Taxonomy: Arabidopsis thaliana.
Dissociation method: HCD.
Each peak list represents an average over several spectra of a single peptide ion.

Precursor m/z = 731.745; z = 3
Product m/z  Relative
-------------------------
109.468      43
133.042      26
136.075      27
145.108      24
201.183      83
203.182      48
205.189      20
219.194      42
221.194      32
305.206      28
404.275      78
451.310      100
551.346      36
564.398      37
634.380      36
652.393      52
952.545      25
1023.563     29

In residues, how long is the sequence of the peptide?
15 residues in total.

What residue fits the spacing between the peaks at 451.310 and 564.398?
The interval measures 113.088 and matches leucine or isoleucine (L/I), residue mass 113.084.

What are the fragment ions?
y1 451.31
y2 564.40
b1 404.28
b2 551.35
b3 652.39
b7 952.55
b8 1023.56
b3-H2O 634.38
imm(C(cam)) 133.04
intact tag 305.21

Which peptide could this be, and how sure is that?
{"[+304.2054]-VFTVGSGALGC[+57.0215]EFLK[+304.2054]": 0.99}

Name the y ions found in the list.
y1 and y2.

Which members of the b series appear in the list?
b1, b2, b3, b7 and b8.